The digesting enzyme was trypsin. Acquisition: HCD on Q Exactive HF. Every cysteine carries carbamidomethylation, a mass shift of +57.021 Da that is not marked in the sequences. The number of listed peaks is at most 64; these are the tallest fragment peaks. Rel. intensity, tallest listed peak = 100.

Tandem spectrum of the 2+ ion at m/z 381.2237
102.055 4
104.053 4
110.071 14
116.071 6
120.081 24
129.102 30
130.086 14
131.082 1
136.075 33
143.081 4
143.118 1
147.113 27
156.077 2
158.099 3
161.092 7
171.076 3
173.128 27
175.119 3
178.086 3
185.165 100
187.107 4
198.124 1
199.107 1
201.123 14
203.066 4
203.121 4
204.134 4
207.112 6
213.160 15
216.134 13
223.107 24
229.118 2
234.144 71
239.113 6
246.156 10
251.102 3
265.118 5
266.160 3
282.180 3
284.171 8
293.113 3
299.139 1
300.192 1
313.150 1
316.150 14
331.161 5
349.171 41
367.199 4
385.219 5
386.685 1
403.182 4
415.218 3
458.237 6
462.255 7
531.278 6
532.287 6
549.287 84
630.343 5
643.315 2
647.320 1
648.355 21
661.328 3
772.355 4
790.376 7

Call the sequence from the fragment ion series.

For the precursor at m/z 381.2237 in charge state 2+, the neutral mass is 760.433 Da.

y series, C-terminal residue first, counted from water plus a proton (19.018):
y1 147.113: +128.095 = K
y2 234.144: +87.031 = S
y3 349.171: +115.027 = D
y4 462.255: +113.084 = L/I
y5 549.287: +87.032 = S
y6 648.355: +99.068 = V
From: last y ion; to: whole peptide (MH+); difference: 113.09 = L/I

b series (read from the N-terminus; start 1.007, a proton):
b2 213.160: +212.153 = a gap, perhaps L/I + V
b3 300.192: +87.032 = S

The matched sequence, LVSIDSK, has a theoretical mass of 760.433 Da. The mass differences alone cannot distinguish L from I.

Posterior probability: 99%
Peak identities: a2 at 185.17, y5 at 549.29, y2 at 234.14, y3 at 349.17, y1-H2O at 129.10, y1 at 147.11, int SI-CO at 173.13, y6 at 648.36, b2 at 213.16, y1-NH3 at 130.09, int SI at 201.12, int SID at 316.15, y2-H2O at 216.13, y4 at 462.26, y5-H2O at 531.28, y3-H2O at 331.16, y6-H2O at 630.34, int DS at 203.07, int VS at 187.11, int SIDS at 403.18, int VSID at 415.22, b3-H2O at 282.18, int ID at 229.12, b3 at 300.19